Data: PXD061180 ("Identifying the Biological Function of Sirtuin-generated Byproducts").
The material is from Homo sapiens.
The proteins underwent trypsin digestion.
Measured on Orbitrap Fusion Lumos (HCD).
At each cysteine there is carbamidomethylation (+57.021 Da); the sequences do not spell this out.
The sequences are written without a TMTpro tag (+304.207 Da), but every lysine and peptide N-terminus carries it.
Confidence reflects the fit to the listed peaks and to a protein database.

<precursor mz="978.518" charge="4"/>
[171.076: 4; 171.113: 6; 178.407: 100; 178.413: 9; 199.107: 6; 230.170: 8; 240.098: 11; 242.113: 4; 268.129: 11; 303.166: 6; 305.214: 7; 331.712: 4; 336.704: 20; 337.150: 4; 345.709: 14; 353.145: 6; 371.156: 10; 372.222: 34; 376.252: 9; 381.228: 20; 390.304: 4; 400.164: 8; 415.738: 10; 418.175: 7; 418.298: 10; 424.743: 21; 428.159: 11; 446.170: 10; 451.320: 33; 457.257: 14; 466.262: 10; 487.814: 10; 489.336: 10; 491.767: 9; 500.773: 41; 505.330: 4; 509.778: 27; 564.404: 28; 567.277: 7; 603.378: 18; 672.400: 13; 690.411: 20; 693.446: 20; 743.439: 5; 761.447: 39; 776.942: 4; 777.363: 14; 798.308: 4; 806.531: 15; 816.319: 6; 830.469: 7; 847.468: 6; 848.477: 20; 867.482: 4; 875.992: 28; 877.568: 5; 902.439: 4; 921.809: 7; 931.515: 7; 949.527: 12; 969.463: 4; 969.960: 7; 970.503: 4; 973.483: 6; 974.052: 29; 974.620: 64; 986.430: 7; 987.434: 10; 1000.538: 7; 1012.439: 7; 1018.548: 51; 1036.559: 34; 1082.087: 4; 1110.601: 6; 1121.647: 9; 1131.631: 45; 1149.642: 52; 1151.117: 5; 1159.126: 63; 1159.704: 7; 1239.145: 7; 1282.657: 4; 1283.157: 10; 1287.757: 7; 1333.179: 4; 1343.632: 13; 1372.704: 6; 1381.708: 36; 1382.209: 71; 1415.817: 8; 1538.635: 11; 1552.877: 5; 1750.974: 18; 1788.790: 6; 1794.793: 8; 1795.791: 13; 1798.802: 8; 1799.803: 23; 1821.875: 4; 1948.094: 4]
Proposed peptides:
#1 ALNSASTSLPTSCPGSEPVPTHQQGQPALELK (confidence 0.99)
Modifications: only the fixed ones
Elemental formula: C156[13C]14H278N42[15N]4O56S
Calculated monoisotopic mass: 3910.0392 Da
Intensity explained: 59%
Cleavages seen: 27 of 31
Observed mass: 3910.043 Da
Stretches of unproven order: S16-E17, P18-V19, P20-T21, G25-Q26
Annotation: 1382.209 [y23++ M+1] | 974.620 [y6] | 1159.126 [y19++] | 1149.642 [b9] | 1018.548 [b8-H2O] | 1131.631 [b9-H2O] | 761.447 [b5] | 1381.708 [y23++] | 1036.559 [b8] | 451.320 [y1] | 974.052 [y15++] | 564.404 [y2] | 875.992 [y13++] | 848.477 [b6] | 693.446 [y3] | 690.411 [b4] | 603.378 [b3] | 1750.974 [y13] | 806.531 [y4] | 672.400 [b4-H2O] | 949.527 [b7] | 489.336 [b2] | 446.170 [int(PTSC)] | 371.156 [int(PGSE)] | 487.814 [y6++] | 1283.157 [y21++ M+1] | 1121.647 [a9] | 376.252 [b1] | 1415.817 [y10] | 305.214 [whole tag] | 830.469 [b6-H2O] | 1159.704 [y8] | 567.277 [int(PGSEPV)] | 931.515 [b7-H2O] | 1239.145 [y20++] | 1287.757 [y9] | 1372.704 [y23-H2O++] | 199.107 [int(PT)] | 1110.601 [y18++] | 171.113 [int(PT-CO)] | 743.439 [b5-H2O] | 1552.877 [y11] | 877.568 [y5] | 1282.657 [y21++] | 1333.179 [y22++] | 776.942 [y11++] | 867.482 [y13-NH3++] | 242.113 [int(PGS)] | 1082.087 [y17++]